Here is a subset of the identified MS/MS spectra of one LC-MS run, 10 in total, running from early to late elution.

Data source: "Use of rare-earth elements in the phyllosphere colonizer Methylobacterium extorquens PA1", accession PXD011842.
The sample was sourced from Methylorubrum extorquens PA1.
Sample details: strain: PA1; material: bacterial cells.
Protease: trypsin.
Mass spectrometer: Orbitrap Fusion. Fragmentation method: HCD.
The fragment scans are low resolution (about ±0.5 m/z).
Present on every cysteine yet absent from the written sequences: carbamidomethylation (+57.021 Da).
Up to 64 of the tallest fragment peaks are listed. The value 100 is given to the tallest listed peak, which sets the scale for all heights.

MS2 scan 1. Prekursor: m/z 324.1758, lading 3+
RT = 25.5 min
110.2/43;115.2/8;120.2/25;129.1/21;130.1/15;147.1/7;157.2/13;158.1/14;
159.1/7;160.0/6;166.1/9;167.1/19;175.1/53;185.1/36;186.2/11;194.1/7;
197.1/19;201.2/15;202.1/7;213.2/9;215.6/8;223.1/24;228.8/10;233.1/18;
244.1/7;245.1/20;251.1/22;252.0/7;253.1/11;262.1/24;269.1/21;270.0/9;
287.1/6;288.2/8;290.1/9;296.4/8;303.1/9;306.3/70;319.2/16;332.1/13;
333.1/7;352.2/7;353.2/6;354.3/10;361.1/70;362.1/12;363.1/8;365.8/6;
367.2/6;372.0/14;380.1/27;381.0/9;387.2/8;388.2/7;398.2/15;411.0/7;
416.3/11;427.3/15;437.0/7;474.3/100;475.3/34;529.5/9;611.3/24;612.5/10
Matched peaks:
* 175.1 = y1
* 262.1 = y2
* 361.1 = y3
* 474.3 = y4
* 611.3 = y5
* 306.3 = y5++
* 372.0 = y6++
* 158.1 = y1-NH3
* 244.1 = y2-H2O
* 245.1 = y2-NH3
* 332.1 = a3
* 110.2 = immonium H
* 362.1 = y3 iso1
* 475.3 = y4 iso1
* 612.5 = y5 iso1
Top hit: VEMHLVSR, confident
Matched intensity: 46%
Cleavages seen: 6 of 7

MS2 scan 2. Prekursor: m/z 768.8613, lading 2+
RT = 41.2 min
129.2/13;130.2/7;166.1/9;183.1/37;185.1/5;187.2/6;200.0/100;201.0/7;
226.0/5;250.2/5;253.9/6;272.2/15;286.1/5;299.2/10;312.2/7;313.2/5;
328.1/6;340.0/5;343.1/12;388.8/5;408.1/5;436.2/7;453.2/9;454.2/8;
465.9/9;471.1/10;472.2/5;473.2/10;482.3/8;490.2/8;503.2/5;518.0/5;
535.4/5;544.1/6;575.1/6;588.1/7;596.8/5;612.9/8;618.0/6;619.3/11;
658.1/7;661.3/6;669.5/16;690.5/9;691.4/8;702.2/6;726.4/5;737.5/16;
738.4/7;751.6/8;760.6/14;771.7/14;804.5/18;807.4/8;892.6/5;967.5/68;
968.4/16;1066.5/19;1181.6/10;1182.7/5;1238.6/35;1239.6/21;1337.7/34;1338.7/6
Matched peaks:
* 490.2 = y4
* 619.3 = y5
* 690.5 = y6
* 804.5 = y7
* 967.5 = y8
* 1066.5 = y9
* 1181.6 = y10
* 1238.6 = y11
* 1337.7 = y12
* 669.5 = y12++
* 200.0 = b2
* 299.2 = b3
* 471.1 = b5
* 129.2 = y1-H2O
* 473.2 = y4-NH3
* 183.1 = b2-NH3
* 453.2 = b5-H2O
* 968.4 = y8 iso1
* 1182.7 = y10 iso1
* 1239.6 = y11 iso1
* 1338.7 = y12 iso1
Top hit: AQVGDVYNAEDVEK, confident
Matched intensity: 60%
Cleavages seen: 9 of 13

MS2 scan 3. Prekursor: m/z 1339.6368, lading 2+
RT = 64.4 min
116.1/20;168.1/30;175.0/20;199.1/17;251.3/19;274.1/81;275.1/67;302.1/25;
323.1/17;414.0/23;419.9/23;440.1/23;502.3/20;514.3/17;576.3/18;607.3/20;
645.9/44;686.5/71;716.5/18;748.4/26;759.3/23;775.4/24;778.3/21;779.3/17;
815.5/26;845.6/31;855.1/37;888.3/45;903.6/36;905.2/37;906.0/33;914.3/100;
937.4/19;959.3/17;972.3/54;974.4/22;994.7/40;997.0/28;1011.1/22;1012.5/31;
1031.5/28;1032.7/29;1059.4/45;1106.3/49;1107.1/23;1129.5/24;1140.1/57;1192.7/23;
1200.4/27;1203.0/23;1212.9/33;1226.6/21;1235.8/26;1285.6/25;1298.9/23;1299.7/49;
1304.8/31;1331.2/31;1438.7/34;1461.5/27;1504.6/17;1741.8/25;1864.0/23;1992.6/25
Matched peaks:
* 175.0 = y1
* 274.1 = y2
* 686.5 = y6
* 815.5 = y7
* 1212.9 = y11
* 607.3 = y11++
* 1226.6 = y21++
* 1864.0 = b16
* 1285.6 = b11-H2O
* 199.1 = a2
Top hit: LLDEDTEEEKTYQLVGEPEADVR, fairly confident
Matched intensity: 17%
Cleavages seen: 6 of 22

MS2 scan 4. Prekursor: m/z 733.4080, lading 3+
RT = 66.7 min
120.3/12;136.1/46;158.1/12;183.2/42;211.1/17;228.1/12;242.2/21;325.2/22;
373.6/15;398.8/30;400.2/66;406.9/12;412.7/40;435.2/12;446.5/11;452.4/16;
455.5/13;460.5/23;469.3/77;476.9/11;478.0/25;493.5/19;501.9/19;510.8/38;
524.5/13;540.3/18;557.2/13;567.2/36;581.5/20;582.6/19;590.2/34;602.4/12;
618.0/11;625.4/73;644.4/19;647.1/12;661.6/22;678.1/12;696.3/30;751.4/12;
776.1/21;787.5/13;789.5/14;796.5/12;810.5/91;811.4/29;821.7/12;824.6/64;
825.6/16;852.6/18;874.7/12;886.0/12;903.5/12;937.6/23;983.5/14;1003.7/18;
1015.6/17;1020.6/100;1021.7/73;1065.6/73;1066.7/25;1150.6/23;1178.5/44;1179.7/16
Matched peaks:
* 400.2 = y4
* 625.4 = y6
* 696.3 = y7
* 810.5 = y8
* 1020.6 = y10
* 510.8 = y10++
* 567.2 = y11++
* 824.6 = b7
* 412.7 = b7++
* 937.6 = b8
* 469.3 = b8++
* 1065.6 = b9
* 1178.5 = b10
* 590.2 = b10++
* 787.5 = b14++
* 228.1 = y2-H2O
* 644.4 = b6-NH3
* 136.1 = immonium Y
* 811.4 = y8 iso1
* 825.6 = b7 iso1
* 1021.7 = y10 iso1
* 1066.7 = b9 iso1
Top hit: YRVGANYLQLPINAPQPGVK, fairly confident
Matched intensity: 59%
Cleavages seen: 8 of 19

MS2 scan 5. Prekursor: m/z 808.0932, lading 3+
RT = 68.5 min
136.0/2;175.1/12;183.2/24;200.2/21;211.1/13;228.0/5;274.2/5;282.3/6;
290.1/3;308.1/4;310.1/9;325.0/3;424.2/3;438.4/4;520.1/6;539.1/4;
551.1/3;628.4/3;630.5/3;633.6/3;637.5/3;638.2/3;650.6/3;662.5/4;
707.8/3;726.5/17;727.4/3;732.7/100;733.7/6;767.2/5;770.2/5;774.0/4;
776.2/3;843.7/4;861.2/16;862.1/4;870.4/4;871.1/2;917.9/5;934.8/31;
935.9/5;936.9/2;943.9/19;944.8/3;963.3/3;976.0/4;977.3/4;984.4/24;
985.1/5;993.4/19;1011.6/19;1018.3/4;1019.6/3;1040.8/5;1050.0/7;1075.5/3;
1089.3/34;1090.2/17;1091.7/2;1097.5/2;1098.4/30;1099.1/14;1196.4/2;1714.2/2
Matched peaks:
* 175.1 = y1
* 290.1 = y2
* 637.5 = y11++
* 776.2 = y14++
* 943.9 = y17++
* 993.4 = y18++
* 662.5 = y18+++
* 1098.4 = y20++
* 732.7 = y20+++
* 770.2 = y21+++
* 228.0 = b2
* 325.0 = b3
* 438.4 = b4
* 628.4 = y11-H2O++
* 861.2 = y16-H2O++
* 1089.3 = y20-H2O++
* 726.5 = y20-H2O+++
* 211.1 = b2-NH3
* 308.1 = b3-NH3
* 1075.5 = b10-NH3
* 630.5 = b13-H2O++
* 200.2 = a2
* 934.8 = y17-H2O++ or y17-NH3++
* 984.4 = y18-NH3++ or y18-H2O++
* 136.0 = immonium Y
Top hit: NLPIVFSTGYGGAGIREPFRDR, fairly confident
Matched intensity: 64%
Cleavages seen: 9 of 21

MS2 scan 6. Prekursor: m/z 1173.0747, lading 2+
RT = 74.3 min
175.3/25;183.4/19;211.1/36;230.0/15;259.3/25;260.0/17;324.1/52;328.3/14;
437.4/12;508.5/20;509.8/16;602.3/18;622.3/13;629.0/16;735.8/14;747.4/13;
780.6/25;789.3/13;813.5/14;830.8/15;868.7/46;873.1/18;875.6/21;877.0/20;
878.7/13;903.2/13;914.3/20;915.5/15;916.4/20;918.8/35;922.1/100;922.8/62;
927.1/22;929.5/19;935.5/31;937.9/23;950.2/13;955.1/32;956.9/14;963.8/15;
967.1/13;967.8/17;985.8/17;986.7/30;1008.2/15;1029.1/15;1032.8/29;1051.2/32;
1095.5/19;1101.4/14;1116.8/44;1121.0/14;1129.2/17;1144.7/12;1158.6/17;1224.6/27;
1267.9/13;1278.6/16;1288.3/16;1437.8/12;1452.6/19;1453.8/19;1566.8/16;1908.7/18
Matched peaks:
* 175.3 = y1
* 935.5 = y9
* 1095.5 = y10
* 1224.6 = y11
* 1452.6 = y13
* 1908.7 = y18
* 955.1 = y18++
* 1116.8 = y21++
* 211.1 = b2
* 324.1 = b3
* 437.4 = b4
* 508.5 = b5
* 622.3 = b6
* 780.6 = b8
* 875.6 = b9-H2O
* 183.4 = a2
* 1453.8 = y13 iso1
Top hit: IPLIANGTIDLECGSTTNNADR, confident
Matched intensity: 31%
Cleavages seen: 12 of 21

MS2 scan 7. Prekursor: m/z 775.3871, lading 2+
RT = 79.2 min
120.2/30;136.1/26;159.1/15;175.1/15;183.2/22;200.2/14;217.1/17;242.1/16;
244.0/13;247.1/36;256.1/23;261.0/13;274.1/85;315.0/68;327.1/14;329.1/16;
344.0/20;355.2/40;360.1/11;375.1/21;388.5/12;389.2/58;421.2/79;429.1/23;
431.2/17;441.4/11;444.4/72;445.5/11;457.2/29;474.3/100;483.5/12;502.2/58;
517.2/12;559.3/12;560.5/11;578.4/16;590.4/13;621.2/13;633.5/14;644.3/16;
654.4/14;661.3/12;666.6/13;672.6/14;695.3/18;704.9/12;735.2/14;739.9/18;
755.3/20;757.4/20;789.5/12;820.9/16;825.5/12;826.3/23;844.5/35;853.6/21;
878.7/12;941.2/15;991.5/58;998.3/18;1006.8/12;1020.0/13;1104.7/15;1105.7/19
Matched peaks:
* 175.1 = y1
* 444.4 = y4
* 672.6 = y6
* 844.5 = y8
* 991.5 = y9
* 1104.7 = y10
* 739.9 = y13++
* 200.2 = b2
* 315.0 = b3
* 654.4 = y6-H2O
* 183.2 = b2-NH3
* 429.1 = b4-NH3
* 559.3 = y5 or b5
* 120.2 = immonium F
* 445.5 = y4 iso1
Top hit: AQDMLFATLDPTAR, confident
Matched intensity: 27%
Cleavages seen: 9 of 13

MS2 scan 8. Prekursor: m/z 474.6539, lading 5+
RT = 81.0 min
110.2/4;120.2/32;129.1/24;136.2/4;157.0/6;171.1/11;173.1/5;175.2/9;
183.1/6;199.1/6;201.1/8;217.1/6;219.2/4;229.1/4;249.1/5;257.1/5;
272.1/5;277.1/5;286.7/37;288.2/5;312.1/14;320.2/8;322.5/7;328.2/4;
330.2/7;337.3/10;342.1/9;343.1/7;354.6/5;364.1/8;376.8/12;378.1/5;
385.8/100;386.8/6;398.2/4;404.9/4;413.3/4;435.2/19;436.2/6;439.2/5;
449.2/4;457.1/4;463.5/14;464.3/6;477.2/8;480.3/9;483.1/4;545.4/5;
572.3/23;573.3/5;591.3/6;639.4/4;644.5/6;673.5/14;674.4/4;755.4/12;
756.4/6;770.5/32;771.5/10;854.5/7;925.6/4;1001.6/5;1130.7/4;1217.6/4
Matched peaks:
* 175.2 = y1
* 288.2 = y2
* 435.2 = y3
* 572.3 = y4
* 286.7 = y4++
* 673.5 = y5
* 337.3 = y5++
* 770.5 = y6
* 201.1 = b2
* 330.2 = b3
* 477.2 = b4
* 183.1 = b2-H2O
* 312.1 = b3-H2O
* 173.1 = a2
* 385.8 = y10+++ or y6++
* 120.2 = immonium F
* 436.2 = y3 iso1
* 573.3 = y4 iso1
* 674.4 = y5 iso1
* 771.5 = y6 iso1
Top hit: ISEFVFQHLNDIGVPTHFIR, confident
Matched intensity: 56%
Cleavages seen: 9 of 19

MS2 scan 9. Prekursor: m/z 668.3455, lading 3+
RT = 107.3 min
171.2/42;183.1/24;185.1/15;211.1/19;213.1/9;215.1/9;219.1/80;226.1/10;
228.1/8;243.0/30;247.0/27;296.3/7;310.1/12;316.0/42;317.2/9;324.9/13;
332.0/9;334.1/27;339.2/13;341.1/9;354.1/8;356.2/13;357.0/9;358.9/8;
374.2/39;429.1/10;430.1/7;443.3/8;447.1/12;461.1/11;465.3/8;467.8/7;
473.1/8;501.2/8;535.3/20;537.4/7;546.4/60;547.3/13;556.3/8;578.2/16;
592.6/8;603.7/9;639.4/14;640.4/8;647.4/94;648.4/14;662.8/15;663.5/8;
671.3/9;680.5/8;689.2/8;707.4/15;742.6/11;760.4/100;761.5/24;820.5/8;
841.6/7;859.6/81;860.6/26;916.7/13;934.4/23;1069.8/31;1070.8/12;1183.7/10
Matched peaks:
* 374.2 = y4
* 546.4 = y6
* 647.4 = y7
* 760.4 = y8
* 859.6 = y9
* 1069.8 = y11
* 535.3 = y11++
* 1183.7 = y12
* 592.6 = y12++
* 247.0 = b2
* 334.1 = b3
* 465.3 = b4
* 578.2 = b5
* 707.4 = b6
* 354.1 = b6++
* 820.5 = b7
* 934.4 = b8
* 467.8 = b8++
* 841.6 = y9-H2O
* 316.0 = b3-H2O
* 689.2 = b6-H2O
* 219.1 = a2
* 662.8 = precursor-H2O+++
* 547.3 = y6 iso1
* 648.4 = y7 iso1
* 761.5 = y8 iso1
* 860.6 = y9 iso1
* 1070.8 = y11 iso1
Top hit: DMSMLEINPLVLTGDGGLK, confident
Matched intensity: 66%
Cleavages seen: 12 of 18

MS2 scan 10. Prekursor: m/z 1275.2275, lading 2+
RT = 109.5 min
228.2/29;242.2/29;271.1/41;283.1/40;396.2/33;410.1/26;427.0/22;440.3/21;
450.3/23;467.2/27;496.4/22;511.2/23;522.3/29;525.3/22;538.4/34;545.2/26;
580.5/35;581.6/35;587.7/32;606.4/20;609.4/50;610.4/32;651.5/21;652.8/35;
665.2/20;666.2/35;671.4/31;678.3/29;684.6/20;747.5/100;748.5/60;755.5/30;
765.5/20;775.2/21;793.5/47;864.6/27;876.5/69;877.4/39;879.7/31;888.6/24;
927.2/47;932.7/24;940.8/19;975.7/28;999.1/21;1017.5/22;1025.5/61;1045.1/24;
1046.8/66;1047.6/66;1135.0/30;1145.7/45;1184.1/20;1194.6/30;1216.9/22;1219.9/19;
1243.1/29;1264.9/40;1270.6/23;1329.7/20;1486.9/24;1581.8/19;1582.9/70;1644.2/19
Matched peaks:
* 522.3 = y4
* 747.5 = y7
* 876.5 = y8
* 975.7 = y9
* 1145.7 = y11
* 1135.0 = y24++
* 467.2 = b5
* 580.5 = b6
* 651.5 = b7
* 793.5 = b9
* 450.3 = b5-NH3
* 888.6 = b10-H2O
* 1047.6 = b12-NH3
* 1486.9 = b17-NH3
* 765.5 = a9
* 1046.8 = y10 or b12-H2O
* 748.5 = y7 iso1
* 877.4 = y8 iso1
Top hit: ALPGQLAAALASGGLLVAVEPGASLFR, fairly confident
Matched intensity: 36%
Cleavages seen: 10 of 26